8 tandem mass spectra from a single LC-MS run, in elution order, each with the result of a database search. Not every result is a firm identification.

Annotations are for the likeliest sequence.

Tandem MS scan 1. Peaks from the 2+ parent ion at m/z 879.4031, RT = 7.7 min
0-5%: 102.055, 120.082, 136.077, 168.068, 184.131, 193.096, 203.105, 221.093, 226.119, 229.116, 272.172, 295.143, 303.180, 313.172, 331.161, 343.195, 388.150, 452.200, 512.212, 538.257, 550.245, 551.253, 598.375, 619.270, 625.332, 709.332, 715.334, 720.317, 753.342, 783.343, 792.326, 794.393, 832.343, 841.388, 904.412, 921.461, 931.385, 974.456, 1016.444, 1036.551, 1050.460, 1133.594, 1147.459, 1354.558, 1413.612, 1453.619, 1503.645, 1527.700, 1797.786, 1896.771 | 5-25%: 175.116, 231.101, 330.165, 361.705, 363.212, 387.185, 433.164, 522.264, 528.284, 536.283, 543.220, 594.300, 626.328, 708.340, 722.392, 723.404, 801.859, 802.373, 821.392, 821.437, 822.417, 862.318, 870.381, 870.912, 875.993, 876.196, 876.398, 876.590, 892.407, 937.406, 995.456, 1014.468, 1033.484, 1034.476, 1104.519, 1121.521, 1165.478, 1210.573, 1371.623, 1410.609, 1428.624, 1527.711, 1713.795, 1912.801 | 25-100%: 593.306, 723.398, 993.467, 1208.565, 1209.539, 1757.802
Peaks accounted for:
y1+ +R 175.116
y4+ +PTY 536.283
y5+ +G 593.306
y6+ +D 708.340
y9+ +GDL 993.467
y10+ +Q 1121.521
y11+ +S 1208.565
y12+ +Y 1371.623
y13+ +G 1428.624
y14+ +V 1527.711
b2+ +TE 231.101
b3+ +V 330.165
b4+ +G 387.185
b5+ +Y 550.245
b9+ 937.406
b10+ +L 1050.460
b11+ +D 1165.478
y13-H2O+ 1410.609
b6-H2O+ 619.270
a2+ 203.105
p-H2O++ 870.381
p+ 1757.802
immonium E 102.055
immonium Y 136.077
Sequence: TEVGYSQGDLDGPTYR, 0.99
Backbone bonds with an ion: 11 of 15
Neutral mass: 1756.792 Da

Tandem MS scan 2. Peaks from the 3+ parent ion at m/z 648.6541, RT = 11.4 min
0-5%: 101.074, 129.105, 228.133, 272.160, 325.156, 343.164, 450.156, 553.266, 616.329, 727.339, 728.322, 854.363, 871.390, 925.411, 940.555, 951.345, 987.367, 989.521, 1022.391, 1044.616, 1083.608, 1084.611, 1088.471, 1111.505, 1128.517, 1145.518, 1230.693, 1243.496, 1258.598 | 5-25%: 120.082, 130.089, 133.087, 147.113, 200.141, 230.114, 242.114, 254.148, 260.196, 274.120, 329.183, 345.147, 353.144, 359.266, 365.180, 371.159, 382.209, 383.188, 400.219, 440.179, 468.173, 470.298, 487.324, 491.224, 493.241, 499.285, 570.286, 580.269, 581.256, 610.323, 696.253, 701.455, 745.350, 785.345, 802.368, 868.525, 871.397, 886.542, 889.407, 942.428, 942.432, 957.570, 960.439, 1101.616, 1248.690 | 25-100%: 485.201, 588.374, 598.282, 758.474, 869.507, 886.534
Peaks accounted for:
y1+ +K 147.113
y2+ +L 260.196
y3+ +V 359.266
y4+ +Q 487.324
y5+ +T 588.374
y6+ +L 701.455
y7+ +G 758.474
y8+ +Q 886.534
y9+ +A 957.570
y10+ +S 1044.616
y11+ +G 1101.616
y12+ +F 1248.690
b6+ 696.253
b9+ +FGS 987.367
b12+ +AQG 1243.496
y4-NH3+ 470.298
y8-H2O+ 868.525
y8-NH3+ 869.507
y9-NH3+ 940.555
y11-H2O+ 1083.608
y11-NH3+ 1084.611
y12-H2O+ 1230.693
y12-NH3++ 616.329
b3-H3PO4+ 242.114
b4-H3PO4+ 371.159
b5-H3PO4+ 485.201
b6-H3PO4+ 598.282
b7-H3PO4+ 745.350
b8-H3PO4+ 802.368
b9-H3PO4+ 889.407
b10-H3PO4+ 960.439
b12-H3PO4+ 1145.518
b13-H3PO4+ 1258.598
internal NI-CO 200.141
internal NI 228.133
internal TQ 230.114
internal GLT-H2O 254.148
internal GLT 272.160
internal TQV 329.183
internal QGLT 400.219
immonium F 120.082
Sequence: S[Phospho]ATENIFGSAQGLTQVLK, 0.80; SAT[Phospho]ENIFGSAQGLTQVLK, 0.15
Neutral mass: 1942.940 Da

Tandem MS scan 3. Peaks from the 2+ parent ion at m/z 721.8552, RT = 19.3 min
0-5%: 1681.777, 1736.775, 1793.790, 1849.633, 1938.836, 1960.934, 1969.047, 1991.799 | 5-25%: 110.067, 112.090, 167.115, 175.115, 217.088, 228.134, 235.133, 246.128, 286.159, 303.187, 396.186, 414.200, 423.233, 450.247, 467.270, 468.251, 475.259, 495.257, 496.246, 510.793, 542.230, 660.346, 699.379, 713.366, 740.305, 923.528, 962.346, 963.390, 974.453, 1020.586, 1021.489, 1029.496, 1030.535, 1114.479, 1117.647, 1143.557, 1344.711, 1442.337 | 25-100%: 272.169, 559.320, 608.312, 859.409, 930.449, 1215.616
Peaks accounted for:
y2+ +PR 272.169
y6+ 699.379
y7+ +C[Carbamidomethyl] 859.409
y8+ +A 930.449
y9+ +V 1029.496
y10+ +N 1143.557
b4+ 414.200
b4-H2O+ 396.186
b5-H2O+ 495.257
b5-NH3+ 496.246
Sequence: EGLNVAC[Carbamidomethyl]ENALPR, 0.99
Backbone bonds with an ion: 6 of 12
Neutral mass: 1441.696 Da

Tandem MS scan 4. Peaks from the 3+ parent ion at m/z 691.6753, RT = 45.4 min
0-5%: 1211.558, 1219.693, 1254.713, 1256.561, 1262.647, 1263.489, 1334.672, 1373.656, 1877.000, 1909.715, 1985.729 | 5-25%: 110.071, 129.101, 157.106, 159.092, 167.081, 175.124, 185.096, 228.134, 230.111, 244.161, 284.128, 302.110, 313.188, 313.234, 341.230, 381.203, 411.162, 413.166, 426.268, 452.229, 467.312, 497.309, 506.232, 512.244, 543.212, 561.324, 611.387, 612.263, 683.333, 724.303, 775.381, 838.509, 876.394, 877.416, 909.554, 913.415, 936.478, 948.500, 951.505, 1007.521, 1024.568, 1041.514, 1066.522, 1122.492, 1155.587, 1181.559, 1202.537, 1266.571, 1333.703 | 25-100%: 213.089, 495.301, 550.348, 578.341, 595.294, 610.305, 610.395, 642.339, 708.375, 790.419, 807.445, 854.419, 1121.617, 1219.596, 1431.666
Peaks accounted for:
y2+ +PK 244.161
y3+ +S[Phospho] 411.162
y5+ +AL 595.294
y6+ +I 708.375
y7+ +V 807.445
y8+ +E 936.478
y9+ +A 1007.521
y11+ +PD 1219.596
y11++ 610.305
y13+ +PD 1431.666
b3+ +RAL 341.230
b5+ +PG 495.301
b6+ +M[Oxidation] 642.339
b8+ +PD 854.419
b12+ 1266.571
b13++ +V 683.333
b15++ +IA 775.381
y1-H2O+ 129.101
y3-H3PO4+ 313.188
y4-H3PO4+ 426.268
y4-H2O+ 506.232
y5-H3PO4+ 497.309
y6-H3PO4+ 610.395
y7-NH3+ 790.419
y8-H3PO4+ 838.509
y9-H3PO4+ 909.554
y10-H3PO4+ 1024.568
y11-H3PO4+ 1121.617
y11-H3PO4++ 561.324
y13-H3PO4+ 1333.703
b6-CH4SO+ 578.341
a3+ 313.234
a5+ 467.312
internal PD 213.089
internal PDAE 413.166
Sequence: RALPGM[Oxidation]PDPDAEVIALS[Phospho]PK, 0.99
Backbone bonds with an ion: 12 of 18
Neutral mass: 2072.004 Da

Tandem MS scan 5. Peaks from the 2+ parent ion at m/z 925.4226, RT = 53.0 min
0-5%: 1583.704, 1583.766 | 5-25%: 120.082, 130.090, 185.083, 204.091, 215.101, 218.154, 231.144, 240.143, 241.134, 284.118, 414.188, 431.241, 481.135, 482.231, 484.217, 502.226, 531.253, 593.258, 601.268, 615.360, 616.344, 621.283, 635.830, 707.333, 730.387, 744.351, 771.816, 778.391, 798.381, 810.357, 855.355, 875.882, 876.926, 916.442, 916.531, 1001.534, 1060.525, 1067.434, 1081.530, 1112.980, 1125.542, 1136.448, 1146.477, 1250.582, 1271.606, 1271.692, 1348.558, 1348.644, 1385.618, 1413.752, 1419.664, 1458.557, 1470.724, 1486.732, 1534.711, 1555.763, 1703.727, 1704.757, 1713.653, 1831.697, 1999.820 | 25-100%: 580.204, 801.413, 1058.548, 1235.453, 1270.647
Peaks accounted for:
y4+ 431.241
y6+ +LA 615.360
y7+ +D 730.387
y8+ +A 801.413
y10+ +SL 1001.534
y11+ +G 1058.548
y13+ +PD 1270.647
y13++ 635.830
y15+ +TD 1486.732
y17++ +PS[Phospho] 875.882
b5+ 580.204
b13+ 1348.558
y16-H3PO4+ 1555.763
b5-H3PO4+ 482.231
b13-H3PO4+ 1250.582
internal PS[Phospho]TD 481.135
Sequence: VPS[Phospho]TDPDGSLADLAAGQR, 0.80; VPST[Phospho]DPDGSLADLAAGQR, 0.15
Neutral mass: 1848.831 Da

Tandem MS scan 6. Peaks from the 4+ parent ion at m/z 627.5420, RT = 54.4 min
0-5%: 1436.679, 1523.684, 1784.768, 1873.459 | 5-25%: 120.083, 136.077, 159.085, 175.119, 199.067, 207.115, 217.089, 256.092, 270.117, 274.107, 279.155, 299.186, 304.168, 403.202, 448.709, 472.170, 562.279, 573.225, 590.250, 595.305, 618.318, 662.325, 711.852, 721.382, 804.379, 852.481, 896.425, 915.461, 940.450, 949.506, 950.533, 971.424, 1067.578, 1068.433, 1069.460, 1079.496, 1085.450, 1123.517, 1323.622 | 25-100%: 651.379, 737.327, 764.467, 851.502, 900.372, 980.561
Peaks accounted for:
y1+ +R 175.119
y5+ 590.250
y6+ +F 737.327
y7+ +Y 900.372
y8+ +A 971.424
y9+ +N 1085.450
b8+ 896.425
b8++ 448.709
b10+ +LN 1123.517
b10++ 562.279
b12+ +EA 1323.622
b12++ 662.325
b13++ +V 711.852
b15++ +NA 804.379
y5-NH3+ 573.225
y9-NH3+ 1068.433
immonium F 120.083
immonium Y 136.077
Sequence: KLEEHSGDLNEAVNAYFNEGDR, 0.90
Backbone bonds with an ion: 9 of 21
Neutral mass: 2506.139 Da
Apparently also in the isolation window: DASESISILYR, charge 2, m/z 627.32; its peaks: y5+ 651.379, y6+ 764.467, y7+ 851.502, y9+ 1067.578

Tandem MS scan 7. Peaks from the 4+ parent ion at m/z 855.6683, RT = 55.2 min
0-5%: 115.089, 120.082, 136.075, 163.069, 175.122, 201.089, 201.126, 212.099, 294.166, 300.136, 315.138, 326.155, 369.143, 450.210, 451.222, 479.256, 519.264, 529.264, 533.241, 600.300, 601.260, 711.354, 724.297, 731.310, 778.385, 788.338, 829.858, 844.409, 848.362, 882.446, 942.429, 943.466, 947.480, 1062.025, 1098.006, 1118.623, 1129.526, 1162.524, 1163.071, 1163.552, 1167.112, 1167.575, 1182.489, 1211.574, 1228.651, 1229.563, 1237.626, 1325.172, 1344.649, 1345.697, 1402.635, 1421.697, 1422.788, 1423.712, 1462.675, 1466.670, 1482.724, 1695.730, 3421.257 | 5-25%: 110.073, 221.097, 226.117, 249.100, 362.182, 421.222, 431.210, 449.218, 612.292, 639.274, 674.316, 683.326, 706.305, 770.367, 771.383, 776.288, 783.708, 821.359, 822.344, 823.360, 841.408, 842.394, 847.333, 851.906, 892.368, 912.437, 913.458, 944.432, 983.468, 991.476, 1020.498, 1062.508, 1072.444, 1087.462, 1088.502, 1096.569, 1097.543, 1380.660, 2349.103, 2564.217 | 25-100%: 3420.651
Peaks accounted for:
y1+ +R 175.122
y4+ +YHH 612.292
y5+ +A 683.326
y6+ +S 770.367
y7+ +A 841.408
y8+ +A 912.437
y9+ +A 983.468
y10+ +L 1096.569
y11+ +D 1211.574
y18++ 1020.498
y21+++ +PPV 778.385
b2+ +[Gln->pyro-Glu]-QH 249.100
b3+ +L 362.182
b4+ +S 449.218
b6+ +PQ 674.316
b15+ 1380.660
b23++ 1162.524
y2-H2O+ 294.166
b4-H2O+ 431.210
immonium H 110.073
immonium Y 136.075
Sequence: [Gln->pyro-Glu]-QHLSPQGGGGGQPPVPRS[Phospho]PTPLDLAAASAYHHR, 0.70; [Gln->pyro-Glu]-QHLSPQGGGGGQPPVPRSPT[Phospho]PLDLAAASAYHHR, 0.20
Neutral mass: 3418.644 Da

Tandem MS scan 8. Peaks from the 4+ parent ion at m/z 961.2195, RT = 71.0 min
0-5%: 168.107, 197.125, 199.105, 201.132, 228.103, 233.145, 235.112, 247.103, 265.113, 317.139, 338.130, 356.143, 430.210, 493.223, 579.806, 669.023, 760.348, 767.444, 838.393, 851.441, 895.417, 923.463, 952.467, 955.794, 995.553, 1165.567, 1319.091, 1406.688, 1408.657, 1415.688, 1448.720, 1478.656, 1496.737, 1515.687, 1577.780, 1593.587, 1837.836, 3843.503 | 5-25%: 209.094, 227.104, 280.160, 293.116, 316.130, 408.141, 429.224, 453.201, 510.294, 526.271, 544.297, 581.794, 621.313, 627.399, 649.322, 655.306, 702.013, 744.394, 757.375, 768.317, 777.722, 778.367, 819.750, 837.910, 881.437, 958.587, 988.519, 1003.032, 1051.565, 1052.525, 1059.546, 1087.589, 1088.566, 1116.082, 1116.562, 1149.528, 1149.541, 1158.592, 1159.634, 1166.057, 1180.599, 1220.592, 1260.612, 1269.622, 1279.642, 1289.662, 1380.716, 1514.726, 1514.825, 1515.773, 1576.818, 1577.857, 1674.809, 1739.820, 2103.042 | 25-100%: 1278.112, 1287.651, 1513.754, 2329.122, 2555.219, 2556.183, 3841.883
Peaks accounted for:
y6+ 627.399
y10+ 1149.528
y14+ 1577.780
y15+ +P 1674.809
y15++ 837.910
y19+ 2103.042
y21+ +PE 2329.122
y23+ +PE 2555.219
y23++ 1278.112
y24+++ +E 895.417
b2+ +YE 293.116
b3+ +D 408.141
b5+ +LK 649.322
b6+ +E 778.367
b9+ +PIV 1087.589
b9++ 544.297
b10+ +A 1158.592
b10++ 579.806
b11+ +E 1287.651
b13+ +PE 1513.754
b13++ 757.375
b15+ +PE 1739.820
y10-H3PO4+ 1051.565
y10-H3PO4++ 526.271
y11-H3PO4+ 1180.599
y12-H3PO4+ 1279.642
y13-H3PO4+ 1380.716
y15-H3PO4+ 1576.818
y19-H3PO4++ 1003.032
y21-H3PO4++ 1116.082
y22-H2O++ 1220.592
b6-H2O+ 760.348
b11-H2O+ 1269.622
b13-NH3+ 1496.737
p+ 3841.883
internal EP-H2O 209.094
internal EP 227.104
internal EPEP 453.201
internal PIVAE 510.294
Sequence: YEDLKEPIVAEPEPEPAM[Oxidation]IPVTVEPEES[Phospho]PRAVGK, 0.90
Backbone bonds with an ion: 13 of 33
Neutral mass: 3840.849 Da

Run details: Sample conditions: organism: Hordeum vulgare; strain: Golden Promise; material: embryo; extract: phosphopeptide enrichment (HAMMOC, titania). Digestion: trypsin. Acquired on TripleTOF 5600.